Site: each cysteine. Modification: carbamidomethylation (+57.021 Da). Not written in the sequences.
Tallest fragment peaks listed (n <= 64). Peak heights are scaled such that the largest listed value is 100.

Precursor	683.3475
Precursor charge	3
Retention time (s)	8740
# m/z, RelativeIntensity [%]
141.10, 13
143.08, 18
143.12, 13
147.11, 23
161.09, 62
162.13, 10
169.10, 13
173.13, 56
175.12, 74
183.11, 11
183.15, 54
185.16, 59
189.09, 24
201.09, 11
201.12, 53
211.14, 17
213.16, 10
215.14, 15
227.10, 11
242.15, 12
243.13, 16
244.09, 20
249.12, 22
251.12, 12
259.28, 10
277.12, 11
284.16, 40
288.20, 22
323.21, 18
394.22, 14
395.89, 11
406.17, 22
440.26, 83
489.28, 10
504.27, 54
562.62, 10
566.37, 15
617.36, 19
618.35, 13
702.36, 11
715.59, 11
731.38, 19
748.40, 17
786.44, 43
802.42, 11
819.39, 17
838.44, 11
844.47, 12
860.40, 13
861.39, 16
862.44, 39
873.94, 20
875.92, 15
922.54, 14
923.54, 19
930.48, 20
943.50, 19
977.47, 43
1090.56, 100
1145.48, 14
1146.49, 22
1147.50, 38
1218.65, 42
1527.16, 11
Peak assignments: [(175.12, "y1 +R"), (288.20, "y2 +L"), (504.27, "y4 +SE"), (617.36, "y5 +L"), (748.40, "y6 +M"), (862.44, "y7 +N"), (977.47, "y8 +D"), (1090.56, "y9 +L"), (1218.65, "y10 +K"), (873.94, "y15++"), (930.48, "y16++ +L"), (189.09, "b2 +TS"), (731.38, "y6-NH3"), (284.16, "b3-H2O"), (161.09, "a2")]
Call: TSLADDNLKLDNMLSELR
Match probability: 0.99
Modified residues: none
Monoisotopic mass: 2047.0256 Da
Mass error: -2.4 ppm
Explained intensity: 38%
Bond coverage: 11 of 17
Source protein: Dystonin (Dst, Q91ZU6)
Protein positions: 6597-6614
Protein's organism: Mus musculus
Stretches of unproven order: T1-S2, A4-L8, S15-E16

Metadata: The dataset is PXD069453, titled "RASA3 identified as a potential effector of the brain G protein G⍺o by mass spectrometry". Organism of origin: Mus musculus. Conditions of this sample: material: whole brain lysate immunoprecipitate; treatment: control IgG IP; extract: gel plug in-gel tryptic digest. The digestion used trypsin. Instrument: Q Exactive Plus; fragmentation: HCD.